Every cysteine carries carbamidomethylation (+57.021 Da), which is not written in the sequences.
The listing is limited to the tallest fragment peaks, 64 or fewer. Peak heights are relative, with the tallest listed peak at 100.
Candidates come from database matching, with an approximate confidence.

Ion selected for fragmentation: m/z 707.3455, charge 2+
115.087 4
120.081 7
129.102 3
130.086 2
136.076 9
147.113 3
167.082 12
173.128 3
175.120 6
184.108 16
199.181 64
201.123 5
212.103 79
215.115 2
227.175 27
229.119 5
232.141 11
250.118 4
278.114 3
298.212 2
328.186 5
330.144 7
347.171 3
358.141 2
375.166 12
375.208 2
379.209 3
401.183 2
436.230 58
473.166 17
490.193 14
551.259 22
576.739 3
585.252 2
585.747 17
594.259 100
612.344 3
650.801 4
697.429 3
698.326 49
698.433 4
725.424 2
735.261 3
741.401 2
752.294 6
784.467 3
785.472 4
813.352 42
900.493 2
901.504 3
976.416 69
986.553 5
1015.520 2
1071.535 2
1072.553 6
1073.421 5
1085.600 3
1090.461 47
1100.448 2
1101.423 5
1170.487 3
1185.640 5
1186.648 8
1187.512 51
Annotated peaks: 175.120 -> y1, 232.141 -> y2, 379.209 -> y3, 436.230 -> y4, 551.259 -> y5, 698.326 -> y6, 813.352 -> y7, 976.416 -> y8, 1090.461 -> y9, 1187.512 -> y10, 594.259 -> y10^2, 650.801 -> y11^2, 227.175 -> b2, 215.115 -> y2-NH3, 1170.487 -> y10-NH3, 585.252 -> y10-H2O^2, 585.747 -> y10-NH3^2, 199.181 -> a2, 184.108 -> internal-PN-CO, 212.103 -> internal-PN, 250.118 -> internal-NY-CO, 278.114 -> internal-NY, 375.166 -> internal-PNY, 490.193 -> internal-PNYD, 752.294 -> internal-PNYDFD, 120.081 -> immonium F, 136.076 -> immonium Y
First choice: LLPNYDFDGFGR, 99%
PTMs: none
Error: +2.8 ppm
Matched intensity: 83%
Cleavages seen: 11 of 11
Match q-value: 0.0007
Organism: Burkholderia thailandensis
Measured neutral mass: 1412.676 Da

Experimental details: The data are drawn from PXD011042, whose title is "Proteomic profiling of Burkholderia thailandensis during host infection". Species listed for the study: Homo sapiens and Burkholderia thailandensis. Recorded for this sample: extract: total lysate (input); fraction: gel band 9. The digestion used trypsin. Acquisition instrument: Q Exactive.